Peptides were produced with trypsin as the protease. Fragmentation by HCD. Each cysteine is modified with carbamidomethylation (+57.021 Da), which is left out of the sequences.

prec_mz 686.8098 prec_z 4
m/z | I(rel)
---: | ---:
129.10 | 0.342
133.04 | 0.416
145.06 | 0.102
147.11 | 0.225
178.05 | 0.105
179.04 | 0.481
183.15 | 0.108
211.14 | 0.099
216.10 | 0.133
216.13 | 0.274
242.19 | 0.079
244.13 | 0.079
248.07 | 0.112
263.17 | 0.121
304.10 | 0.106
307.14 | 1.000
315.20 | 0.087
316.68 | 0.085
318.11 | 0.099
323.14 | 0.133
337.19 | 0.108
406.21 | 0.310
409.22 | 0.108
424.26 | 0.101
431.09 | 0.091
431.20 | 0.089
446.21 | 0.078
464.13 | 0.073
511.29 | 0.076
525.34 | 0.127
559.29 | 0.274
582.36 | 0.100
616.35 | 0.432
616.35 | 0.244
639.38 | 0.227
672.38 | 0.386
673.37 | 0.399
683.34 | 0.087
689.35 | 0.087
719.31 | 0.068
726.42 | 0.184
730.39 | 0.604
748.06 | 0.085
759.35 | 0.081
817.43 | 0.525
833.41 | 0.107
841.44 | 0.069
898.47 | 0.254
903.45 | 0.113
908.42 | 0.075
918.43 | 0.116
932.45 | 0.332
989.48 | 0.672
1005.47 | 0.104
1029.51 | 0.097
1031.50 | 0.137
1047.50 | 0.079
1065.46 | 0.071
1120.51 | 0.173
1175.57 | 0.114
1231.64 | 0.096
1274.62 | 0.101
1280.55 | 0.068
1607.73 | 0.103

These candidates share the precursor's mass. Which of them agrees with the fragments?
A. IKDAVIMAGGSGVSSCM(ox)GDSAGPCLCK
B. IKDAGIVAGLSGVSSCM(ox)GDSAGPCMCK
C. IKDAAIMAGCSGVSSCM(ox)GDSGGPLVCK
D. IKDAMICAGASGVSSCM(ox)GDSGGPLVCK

Result: D, IKDAMICAGASGVSSCM(ox)GDSGGPLVCK.

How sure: 0.99
Matched peaks:
y1-H2O	129.10
Imm-C(cam)	133.04
int. SG	145.06
y1	147.11
int. PL-CO	183.15
int. PL	211.14
int. GAS	216.10
int. KD-CO	216.13
b2	242.19
int. KD	244.13
int. SC	248.07
y2	307.14
int. DAM	318.11
y6++	337.19
y3	406.21
y8++	409.22
int. DAMI	431.20
int. KDAM	446.21
b5	559.29
y5	616.35
b6	672.38
y6	673.37
y7	730.39
y8	817.43
b8	903.45
y9	932.45
y10	989.48
b10	1031.50
b12	1175.57
b13	1274.62